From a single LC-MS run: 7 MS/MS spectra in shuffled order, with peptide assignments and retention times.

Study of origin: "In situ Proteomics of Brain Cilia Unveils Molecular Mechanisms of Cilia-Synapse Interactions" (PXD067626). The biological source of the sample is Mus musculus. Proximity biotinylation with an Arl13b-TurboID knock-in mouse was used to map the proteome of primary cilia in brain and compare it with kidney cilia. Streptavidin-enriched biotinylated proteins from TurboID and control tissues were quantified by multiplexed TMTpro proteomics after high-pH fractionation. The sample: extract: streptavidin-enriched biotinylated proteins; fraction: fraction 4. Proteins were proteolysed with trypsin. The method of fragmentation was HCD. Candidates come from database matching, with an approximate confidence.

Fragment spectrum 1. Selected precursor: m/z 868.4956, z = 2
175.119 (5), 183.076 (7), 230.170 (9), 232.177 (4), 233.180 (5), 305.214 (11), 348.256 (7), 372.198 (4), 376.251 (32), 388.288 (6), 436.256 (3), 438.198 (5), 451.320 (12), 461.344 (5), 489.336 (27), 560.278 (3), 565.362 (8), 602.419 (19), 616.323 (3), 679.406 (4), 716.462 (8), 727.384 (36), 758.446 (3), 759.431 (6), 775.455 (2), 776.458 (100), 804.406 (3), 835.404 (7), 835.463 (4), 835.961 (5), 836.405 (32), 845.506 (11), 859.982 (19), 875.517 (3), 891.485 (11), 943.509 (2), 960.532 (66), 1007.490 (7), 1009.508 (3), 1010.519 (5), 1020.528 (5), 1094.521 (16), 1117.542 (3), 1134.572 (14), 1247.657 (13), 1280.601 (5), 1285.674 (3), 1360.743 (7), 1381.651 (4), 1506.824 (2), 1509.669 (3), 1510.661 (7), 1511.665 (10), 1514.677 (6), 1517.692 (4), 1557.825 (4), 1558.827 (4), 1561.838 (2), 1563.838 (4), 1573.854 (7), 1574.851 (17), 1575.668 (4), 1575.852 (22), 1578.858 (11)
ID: (tmtpro)-AIINEDPNNK(tmtpro) (99%)
Marked peaks: 776.458 = y4 | 960.532 = b6 | 376.251 = b1 | 489.336 = b2 | 602.419 = b3 | 859.982 = precursor-NH3 2+ | 1134.572 = y7 | 1247.657 = y8 | 451.320 = y1 | 845.506 = b5 | 305.214 = whole tag | 891.485 = y5 | 716.462 = b4 | 565.362 = y2 | 1360.743 = y9 | 348.256 = a1 | 759.431 = y4-NH3 | 1020.528 = y6 | 461.344 = a2 | 679.406 = y3 | 758.446 = y4-H2O | 1285.674 = b9 | 1117.542 = y7-NH3 | 943.509 = b6-NH3
RT (min): 38.6

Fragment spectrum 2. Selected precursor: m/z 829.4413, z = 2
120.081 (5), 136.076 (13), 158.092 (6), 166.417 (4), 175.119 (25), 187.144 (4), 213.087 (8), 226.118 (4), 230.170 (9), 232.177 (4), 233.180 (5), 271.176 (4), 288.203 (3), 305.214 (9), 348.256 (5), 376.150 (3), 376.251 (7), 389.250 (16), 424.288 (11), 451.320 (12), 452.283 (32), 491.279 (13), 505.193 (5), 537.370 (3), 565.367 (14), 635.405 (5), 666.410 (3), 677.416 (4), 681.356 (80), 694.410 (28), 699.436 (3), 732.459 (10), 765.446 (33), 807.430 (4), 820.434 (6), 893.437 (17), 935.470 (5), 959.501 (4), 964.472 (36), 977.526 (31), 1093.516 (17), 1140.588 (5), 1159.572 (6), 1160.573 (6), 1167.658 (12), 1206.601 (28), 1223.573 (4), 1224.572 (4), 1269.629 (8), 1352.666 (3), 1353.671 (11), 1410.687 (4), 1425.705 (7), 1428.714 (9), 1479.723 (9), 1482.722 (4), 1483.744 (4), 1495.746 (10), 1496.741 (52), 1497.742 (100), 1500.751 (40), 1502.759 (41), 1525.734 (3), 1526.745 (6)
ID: (tmtpro)-FIEAPDYETLR (99%)
Marked peaks: 681.356 = y5 | 964.472 = y8 | 765.446 = b4 | 452.283 = b1 | 977.526 = b6 | 694.410 = b3 | 1206.601 = y10 | 175.119 = y1 | 1093.516 = y9 | 893.437 = y7 | 389.250 = y3 | 565.367 = b2 | 136.076 = Imm-Y | 424.288 = a1 | 305.214 = whole tag | 213.087 = internal-PD | 1269.629 = b8 | 158.092 = y1-NH3 | 820.434 = precursor-H2O 2+ | 505.193 = internal-PDYE | 1140.588 = b7 | 120.081 = Imm-F | 271.176 = y2-NH3 | 288.203 = y2 | 1352.666 = b9-H2O | 376.150 = internal-PDY | 537.370 = a2 | 666.410 = a3
RT (min): 68.5

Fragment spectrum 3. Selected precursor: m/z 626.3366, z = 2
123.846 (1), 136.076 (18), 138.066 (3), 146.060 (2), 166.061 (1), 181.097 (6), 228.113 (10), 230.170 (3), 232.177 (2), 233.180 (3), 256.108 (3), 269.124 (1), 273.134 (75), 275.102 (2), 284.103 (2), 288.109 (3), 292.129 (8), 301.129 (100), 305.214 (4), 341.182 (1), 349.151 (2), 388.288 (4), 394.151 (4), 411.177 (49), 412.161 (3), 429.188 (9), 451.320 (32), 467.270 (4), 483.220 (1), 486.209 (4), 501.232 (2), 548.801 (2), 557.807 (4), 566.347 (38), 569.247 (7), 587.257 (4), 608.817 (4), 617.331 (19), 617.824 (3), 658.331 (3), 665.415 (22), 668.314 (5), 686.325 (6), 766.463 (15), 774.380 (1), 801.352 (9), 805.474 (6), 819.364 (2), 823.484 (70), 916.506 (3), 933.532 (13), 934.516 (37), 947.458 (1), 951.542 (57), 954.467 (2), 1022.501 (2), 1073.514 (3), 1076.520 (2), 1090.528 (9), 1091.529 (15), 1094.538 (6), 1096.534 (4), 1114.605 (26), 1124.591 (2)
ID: HYQGTVDK(tmtpro) (99%)
Marked peaks: 301.129 = b2 | 273.134 = a2 | 823.484 = y5 | 951.542 = y6 | 411.177 = b3-H2O | 566.347 = y2 | 934.516 = y6-NH3 | 451.320 = y1 | 1114.605 = y7 | 665.415 = y3 | 617.331 = precursor-H2O 2+ | 136.076 = Imm-Y | 766.463 = y4 | 933.532 = y6-H2O | 801.352 = b7 | 429.188 = b3 | 292.129 = internal-YQ | 569.247 = b5-H2O | 686.325 = b6 | 805.474 = y5-H2O | 668.314 = b6-H2O | 587.257 = b5 | 557.807 = y7 2+ | 467.270 = y6-H2O 2+ | 486.209 = b4 | 305.214 = whole tag | 617.824 = precursor-NH3 2+ | 412.161 = b3-NH3 | 658.331 = a6 | 349.151 = internal-YQG | 548.801 = y7-H2O 2+
RT (min): 9.1

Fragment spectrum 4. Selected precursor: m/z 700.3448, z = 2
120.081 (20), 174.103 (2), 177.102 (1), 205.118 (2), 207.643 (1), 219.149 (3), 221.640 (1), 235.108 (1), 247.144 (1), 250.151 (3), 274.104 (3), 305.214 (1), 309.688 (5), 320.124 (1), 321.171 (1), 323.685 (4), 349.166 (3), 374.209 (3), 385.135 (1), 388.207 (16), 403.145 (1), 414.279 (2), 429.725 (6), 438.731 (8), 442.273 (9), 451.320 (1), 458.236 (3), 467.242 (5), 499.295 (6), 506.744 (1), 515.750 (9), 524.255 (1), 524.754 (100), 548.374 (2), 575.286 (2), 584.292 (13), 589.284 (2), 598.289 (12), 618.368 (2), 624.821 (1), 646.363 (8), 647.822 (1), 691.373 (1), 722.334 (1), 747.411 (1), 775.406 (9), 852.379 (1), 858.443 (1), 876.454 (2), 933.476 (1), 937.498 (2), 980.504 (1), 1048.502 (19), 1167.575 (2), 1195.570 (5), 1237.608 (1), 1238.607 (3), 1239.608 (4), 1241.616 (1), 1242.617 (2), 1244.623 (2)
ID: (tmtpro)-HGFETGDFVS (99%)
Marked peaks: 524.754 = b7 2+ | 120.081 = Imm-F | 1048.502 = b7 | 598.289 = b8 2+ | 515.750 = b7-H2O 2+ | 442.273 = b1 | 775.406 = b4 | 646.363 = b3 | 438.731 = b5 2+ | 429.725 = b5-H2O 2+ | 499.295 = b2 | 467.242 = b6 2+ | 1195.570 = b8 | 274.104 = internal-TGD | 458.236 = b6-H2O 2+ | 219.149 = internal-FV-CO | 618.368 = a3 | 589.284 = b8-H2O 2+ | 205.118 = y2 | 1167.575 = a8 | 414.279 = a1 | 876.454 = b5 | 647.822 = b9 2+ | 305.214 = whole tag | 247.144 = internal-FV | 933.476 = b6 | 320.124 = internal-GDF | 747.411 = a4 | 403.145 = internal-ETGD | 858.443 = b5-H2O
RT (min): 44.8

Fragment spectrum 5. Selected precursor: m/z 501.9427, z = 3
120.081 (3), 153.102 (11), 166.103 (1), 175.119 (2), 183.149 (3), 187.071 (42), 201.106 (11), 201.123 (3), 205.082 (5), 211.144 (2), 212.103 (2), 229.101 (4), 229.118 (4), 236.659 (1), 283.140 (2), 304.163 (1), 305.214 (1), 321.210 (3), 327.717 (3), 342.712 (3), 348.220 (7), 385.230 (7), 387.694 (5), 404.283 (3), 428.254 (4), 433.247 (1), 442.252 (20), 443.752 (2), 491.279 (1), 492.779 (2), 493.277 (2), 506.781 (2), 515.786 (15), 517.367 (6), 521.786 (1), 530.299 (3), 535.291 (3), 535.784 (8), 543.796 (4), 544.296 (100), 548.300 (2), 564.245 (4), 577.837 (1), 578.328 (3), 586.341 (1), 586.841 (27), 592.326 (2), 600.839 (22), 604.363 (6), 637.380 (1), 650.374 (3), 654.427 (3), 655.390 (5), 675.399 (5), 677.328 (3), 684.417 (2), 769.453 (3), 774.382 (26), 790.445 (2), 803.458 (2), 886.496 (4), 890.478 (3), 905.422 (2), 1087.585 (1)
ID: (tmtpro)-VIHDNFGIVEG (99%)
Marked peaks: 544.296 = b7 2+ | 187.071 = y2-H2O | 600.839 = b8 2+ | 442.252 = b5 2+ | 515.786 = b6 2+ | 535.784 = b7-NH3 2+ | 385.230 = b4 2+ | 517.367 = b2 | 205.082 = y2 | 229.118 = internal-VE | 654.427 = b3 | 201.123 = internal-VE-CO | 404.283 = b1 | 650.374 = b9 2+ | 535.291 = b7-H2O 2+ | 769.453 = b4 | 120.081 = Imm-F | 327.717 = b3 2+ | 506.781 = b6-H2O 2+ | 592.326 = b8-NH3 2+ | 1087.585 = b7 | 433.247 = b5-H2O 2+ | 305.214 = whole tag
RT (min): 65.8

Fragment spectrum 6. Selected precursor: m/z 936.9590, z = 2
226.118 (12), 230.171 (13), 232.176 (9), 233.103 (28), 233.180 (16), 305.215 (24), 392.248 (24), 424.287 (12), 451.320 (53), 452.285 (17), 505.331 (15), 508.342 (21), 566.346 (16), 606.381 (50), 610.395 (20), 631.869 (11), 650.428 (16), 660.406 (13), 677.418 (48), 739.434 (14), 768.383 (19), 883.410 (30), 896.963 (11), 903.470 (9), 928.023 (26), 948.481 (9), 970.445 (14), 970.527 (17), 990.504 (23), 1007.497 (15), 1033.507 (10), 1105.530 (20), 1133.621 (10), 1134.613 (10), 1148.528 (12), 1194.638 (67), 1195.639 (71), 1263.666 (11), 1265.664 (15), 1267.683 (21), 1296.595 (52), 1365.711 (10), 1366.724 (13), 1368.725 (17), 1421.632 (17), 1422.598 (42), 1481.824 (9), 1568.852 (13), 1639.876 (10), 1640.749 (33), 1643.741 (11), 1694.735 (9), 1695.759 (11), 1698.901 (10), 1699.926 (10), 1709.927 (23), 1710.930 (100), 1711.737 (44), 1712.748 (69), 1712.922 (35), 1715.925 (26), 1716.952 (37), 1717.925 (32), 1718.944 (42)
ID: (tmtpro)-FSNDDSSSYDK(tmtpro) (99%)
Marked peaks: 451.320 = y1 | 1422.598 = b10 | 883.410 = b5 | 305.215 = whole tag | 990.504 = y6 | 1105.530 = y7 | 768.383 = b4 | 452.285 = b1 | 1421.632 = y10 | 566.346 = y2 | 970.445 = b6 | 424.287 = a1 | 903.470 = y5
RT (min): 34.5

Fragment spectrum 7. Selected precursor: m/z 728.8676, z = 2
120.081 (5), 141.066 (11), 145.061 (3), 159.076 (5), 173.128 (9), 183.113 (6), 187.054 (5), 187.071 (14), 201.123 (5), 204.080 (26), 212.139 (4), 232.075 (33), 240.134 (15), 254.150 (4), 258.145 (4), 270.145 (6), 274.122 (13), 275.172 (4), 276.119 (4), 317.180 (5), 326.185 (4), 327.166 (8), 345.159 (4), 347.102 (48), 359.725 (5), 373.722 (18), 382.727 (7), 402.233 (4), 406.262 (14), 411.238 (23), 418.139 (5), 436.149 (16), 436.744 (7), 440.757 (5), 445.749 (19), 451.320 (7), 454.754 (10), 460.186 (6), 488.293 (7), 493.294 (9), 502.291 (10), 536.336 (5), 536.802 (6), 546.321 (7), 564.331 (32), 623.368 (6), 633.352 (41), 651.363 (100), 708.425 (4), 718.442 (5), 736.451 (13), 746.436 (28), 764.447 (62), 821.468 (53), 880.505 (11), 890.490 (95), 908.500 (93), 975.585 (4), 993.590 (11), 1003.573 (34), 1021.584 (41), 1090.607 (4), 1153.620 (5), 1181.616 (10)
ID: (tmtpro)-TSASIGSLC(cam)ADA (99%)
Marked peaks: 651.363 = b4 | 890.490 = b7-H2O | 908.500 = b7 | 764.447 = b5 | 821.468 = b6 | 347.102 = internal-C(cam)AD | 633.352 = b4-H2O | 1021.584 = b8 | 1003.573 = b8-H2O | 232.075 = internal-C(cam)A | 564.331 = b3 | 746.436 = b5-H2O | 204.080 = internal-C(cam)A-CO | 436.149 = y4 | 240.134 = internal-SIG-H2O | 187.071 = y2-H2O | 406.262 = b1 | 274.122 = internal-LC(cam) | 736.451 = a5 | 880.505 = a7 | 993.590 = a8 | 141.066 = internal-SA-H2O | 1181.616 = b9 | 493.294 = b2 | 173.128 = internal-SI-CO | 546.321 = b3-H2O | 460.186 = internal-LC(cam)AD | 623.368 = a4 | 183.113 = internal-SI-H2O | 201.123 = internal-SI | 418.139 = y4-H2O | 536.336 = a3 | 159.076 = internal-SA | 1153.620 = a9 | 258.145 = internal-SIG | 276.119 = y3 | 345.159 = internal-LC(cam)A | 145.061 = internal-GS
RT (min): 48.0